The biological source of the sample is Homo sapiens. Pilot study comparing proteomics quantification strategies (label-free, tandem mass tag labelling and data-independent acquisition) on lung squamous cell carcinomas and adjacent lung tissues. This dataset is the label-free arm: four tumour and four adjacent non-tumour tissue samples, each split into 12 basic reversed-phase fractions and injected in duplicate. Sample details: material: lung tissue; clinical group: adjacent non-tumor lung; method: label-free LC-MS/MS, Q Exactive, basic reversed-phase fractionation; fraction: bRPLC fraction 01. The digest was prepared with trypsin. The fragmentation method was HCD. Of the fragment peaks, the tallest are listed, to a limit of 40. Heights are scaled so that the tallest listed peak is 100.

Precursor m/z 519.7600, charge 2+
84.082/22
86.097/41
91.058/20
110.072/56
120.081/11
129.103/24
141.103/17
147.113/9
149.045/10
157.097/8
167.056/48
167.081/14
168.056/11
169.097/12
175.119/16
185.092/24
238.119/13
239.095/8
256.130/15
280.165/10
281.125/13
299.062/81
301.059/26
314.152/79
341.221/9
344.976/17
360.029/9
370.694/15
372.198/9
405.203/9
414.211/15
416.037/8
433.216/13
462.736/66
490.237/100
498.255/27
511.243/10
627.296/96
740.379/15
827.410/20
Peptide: [Carbamyl]-APSIHGGSGGR [near certain, 99%]
Theoretical neutral mass: 1037.5003 Da | Cleavages seen: 7 of 10 | Source protein: Keratin, type I cytoskeletal 19 (KRT19, P08727) | Observed mass: 1037.505 Da | Stretches of unproven order: G7-G10
Fragment annotation:
86.10 → imm(L/I)
110.07 → imm(H)
157.10 → int(PS-CO)
167.08 → int(PS-H2O)
175.12 → y1
185.09 → int(PS)
281.13 → b3-H2O
314.15 → y7++
370.69 → y8++
405.20 → y9-H2O++
414.21 → y9++
433.22 → y5
462.74 → y10++
490.24 → y6
511.24 → precursor-NH3++
627.30 → y7
740.38 → y8
827.41 → y9